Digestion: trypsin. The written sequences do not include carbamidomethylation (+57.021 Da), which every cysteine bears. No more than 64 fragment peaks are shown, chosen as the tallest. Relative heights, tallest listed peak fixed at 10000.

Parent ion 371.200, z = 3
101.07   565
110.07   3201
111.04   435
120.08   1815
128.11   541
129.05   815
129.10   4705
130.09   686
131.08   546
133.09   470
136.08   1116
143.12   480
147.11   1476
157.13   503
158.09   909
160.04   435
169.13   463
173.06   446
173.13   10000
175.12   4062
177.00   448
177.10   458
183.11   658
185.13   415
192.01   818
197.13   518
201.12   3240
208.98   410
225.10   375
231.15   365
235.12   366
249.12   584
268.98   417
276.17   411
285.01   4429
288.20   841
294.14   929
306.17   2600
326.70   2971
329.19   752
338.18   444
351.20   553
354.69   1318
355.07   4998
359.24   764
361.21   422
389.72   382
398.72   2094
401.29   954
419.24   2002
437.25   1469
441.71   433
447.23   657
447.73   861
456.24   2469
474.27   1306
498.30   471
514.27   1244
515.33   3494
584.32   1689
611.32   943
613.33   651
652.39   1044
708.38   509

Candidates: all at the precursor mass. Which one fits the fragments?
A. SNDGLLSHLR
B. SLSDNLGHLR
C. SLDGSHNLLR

Best fit: C
Number of matched b and y ions: 2 for A, 4 for B and 9 for C.

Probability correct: 99%
Peak assignments: 173.13 (a2+), 175.12 (y1+), 515.33 (y4+), 201.12 (b2+), 110.07 (immonium H), 326.70 (y5++), 456.24 (y8++), 398.72 (y7++), 652.39 (y5+), 401.29 (y3+), 158.09 (y1-NH3+), 447.73 (y8-NH3++), 288.20 (y2+), 183.11 (b2-H2O+), 447.23 (y8-H2O++), 498.30 (y4-NH3+), 173.06 (int. DG), 361.21 (y6-H2O++), 389.72 (y7-H2O++), 225.10 (int. SH)